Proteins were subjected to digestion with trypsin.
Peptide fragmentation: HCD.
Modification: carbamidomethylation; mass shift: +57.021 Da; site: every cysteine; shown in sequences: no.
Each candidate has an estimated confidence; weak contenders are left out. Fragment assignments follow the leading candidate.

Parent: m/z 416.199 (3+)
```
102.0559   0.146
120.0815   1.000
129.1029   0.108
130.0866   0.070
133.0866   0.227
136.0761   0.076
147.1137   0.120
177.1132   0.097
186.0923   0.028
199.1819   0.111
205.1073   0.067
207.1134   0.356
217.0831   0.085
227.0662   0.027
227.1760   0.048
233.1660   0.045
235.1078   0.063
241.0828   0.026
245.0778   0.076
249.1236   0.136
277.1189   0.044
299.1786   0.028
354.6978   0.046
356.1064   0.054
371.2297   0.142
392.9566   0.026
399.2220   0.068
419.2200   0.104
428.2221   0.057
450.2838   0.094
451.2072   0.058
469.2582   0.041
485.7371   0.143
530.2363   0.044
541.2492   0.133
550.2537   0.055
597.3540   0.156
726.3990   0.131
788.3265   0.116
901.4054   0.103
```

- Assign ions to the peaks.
  147.1137 y1+ +K, 450.2838 y3+ +FR, 597.3540 y4+ +F, 299.1786 y4++, 726.3990 y5+ +E, 428.2221 y6++ +E, 485.7371 y7++ +N[Deamidated], 550.2537 y8++ +E, 277.1189 b2+ +FE, 129.1029 y1-H2O+, 130.0866 y1-NH3+, 354.6978 y5-H2O++, 419.2200 y6-H2O++, 541.2492 y8-H2O++, 249.1236 a2+, 217.0831 int(EN[Deamidated]-CO), 227.0662 int(EN[Deamidated]-H2O), 245.0778 int(EN[Deamidated]), 102.0559 E immonium, 120.0815 F immonium

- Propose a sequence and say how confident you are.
  FEN[Deamidated]EEFFRK
Confidence in the match: near certain, 99%
Competing matches: none close

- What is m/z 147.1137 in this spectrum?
  The peak at m/z 147.1137 is assigned to y1+, which represents the last residue (K), charge 1+.

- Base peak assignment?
  It is F immonium at m/z 120.0815: the immonium ion of phenylalanine.

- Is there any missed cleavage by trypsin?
  Cleavage was missed after R8, for a total of 1.